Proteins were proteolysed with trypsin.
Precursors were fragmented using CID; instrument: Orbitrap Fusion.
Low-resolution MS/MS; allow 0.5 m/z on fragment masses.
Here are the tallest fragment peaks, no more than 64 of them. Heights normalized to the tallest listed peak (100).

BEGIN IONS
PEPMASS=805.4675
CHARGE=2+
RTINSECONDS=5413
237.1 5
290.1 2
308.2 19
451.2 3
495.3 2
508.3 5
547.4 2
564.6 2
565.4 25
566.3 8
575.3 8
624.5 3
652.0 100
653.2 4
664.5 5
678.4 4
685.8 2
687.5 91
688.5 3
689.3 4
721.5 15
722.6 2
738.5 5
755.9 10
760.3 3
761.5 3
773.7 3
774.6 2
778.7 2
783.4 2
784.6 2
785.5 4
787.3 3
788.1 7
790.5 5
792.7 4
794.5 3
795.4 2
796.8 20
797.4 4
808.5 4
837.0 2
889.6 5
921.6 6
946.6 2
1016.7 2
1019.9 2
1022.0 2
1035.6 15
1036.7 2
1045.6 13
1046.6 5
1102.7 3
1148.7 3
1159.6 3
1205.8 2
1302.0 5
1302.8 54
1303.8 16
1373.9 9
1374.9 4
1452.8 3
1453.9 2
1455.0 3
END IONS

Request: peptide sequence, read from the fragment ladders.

Neutral mass 1608.920 Da (precursor m/z 805.4675, 2+).

In the y series, reading runs from the C-terminus and begins at water plus a proton (19.018):
y1 451.2: +432.2 = K(+304.21)
y2 508.3: +57.1 = G
y3 565.4: +57.1 = G
y4 664.5: +99.1 = V
y5 721.5: +57.0 = G
y6 808.5: +87.0 = S
y7 921.6: +113.1 = L/I
y8 1035.6: +114.0 = N
y9 1148.7: +113.1 = L/I
y10 1205.8: +57.1 = G
y11 1302.8: +97.0 = P
y12 1373.9: +71.1 = A
What is left from the last y ion to MH+: 236.0 = a gap (could be H + V, in either order)

b ions in order from the N-terminus, measured from a proton (1.007):
b2 237.1: +236.1 = a gap (could be H + V, in either order)
b3 308.2: +71.1 = A
b? 575.3: +267.1 = residues not identified by this step
b? 689.3: +114.0 = N
b? 889.6: +200.3 = a gap (could be A + E, or L/I + S, or T + V, in either order)
b? 946.6: +57.0 = G
b? 1045.6: +99.0 = V
b? 1102.7: +57.1 = G
b? 1159.6: +56.9 = G
From the last b ion to the whole peptide (MH+ - H2O): 432.3 = K(+304.21)

Combined: <gap 236.1>APGLNLSGVGGK(tmtpro). These steps give only the mass of each gap. Any L could be I.

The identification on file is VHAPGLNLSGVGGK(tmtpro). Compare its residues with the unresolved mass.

Gap 236.1 -> VH (236.127)
Total: 1608.927 Da calculated, 1608.920 Da from the precursor.

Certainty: 99%
Peak labels:
237.1 b2
290.1 b3-H2O
308.2 b3
451.2 y1
508.3 y2
565.4 y3
566.3 y3 iso1
575.3 b6
652.0 y11++
664.5 y4
687.5 y12++
689.3 b7
721.5 y5
722.6 y5 iso1
755.9 y13++
785.5 b8-NH3
790.5 y6-H2O
796.8 prec-H2O++
808.5 y6
889.6 b9
921.6 y7
946.6 b10
1035.6 y8
1036.7 y8 iso1
1045.6 b11
1046.6 b11 iso1
1102.7 b12
1148.7 y9
1159.6 b13
1205.8 y10
1302.8 y11
1303.8 y11 iso1
1373.9 y12
1374.9 y12 iso1